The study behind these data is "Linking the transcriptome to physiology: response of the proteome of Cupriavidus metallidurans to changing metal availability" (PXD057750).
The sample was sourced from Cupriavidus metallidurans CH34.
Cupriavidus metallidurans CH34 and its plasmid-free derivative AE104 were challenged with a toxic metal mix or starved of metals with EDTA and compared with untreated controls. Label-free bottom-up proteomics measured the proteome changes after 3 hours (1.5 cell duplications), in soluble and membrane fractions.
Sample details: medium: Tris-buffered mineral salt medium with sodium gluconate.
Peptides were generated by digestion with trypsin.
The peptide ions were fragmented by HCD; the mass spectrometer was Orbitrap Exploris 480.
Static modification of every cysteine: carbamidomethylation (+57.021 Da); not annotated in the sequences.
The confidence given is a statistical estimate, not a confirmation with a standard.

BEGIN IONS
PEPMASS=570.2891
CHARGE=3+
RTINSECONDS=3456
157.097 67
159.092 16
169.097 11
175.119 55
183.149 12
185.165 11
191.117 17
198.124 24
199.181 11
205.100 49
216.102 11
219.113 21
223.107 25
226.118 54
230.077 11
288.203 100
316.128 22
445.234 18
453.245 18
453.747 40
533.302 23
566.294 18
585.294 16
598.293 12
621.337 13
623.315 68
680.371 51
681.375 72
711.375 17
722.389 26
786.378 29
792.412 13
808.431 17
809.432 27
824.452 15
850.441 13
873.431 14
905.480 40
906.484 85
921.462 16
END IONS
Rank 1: KIVSYGTSSYGYDIR [90%]
Bond coverage: 5 of 14 | Order not fixed by the main ion series: K1-S9, Y12-D13
Annotated peaks: 175.119 is y1, 288.203 is y2, 566.294 is y4, 623.315 is y5, 786.378 is y6, 905.480 is b9-H2O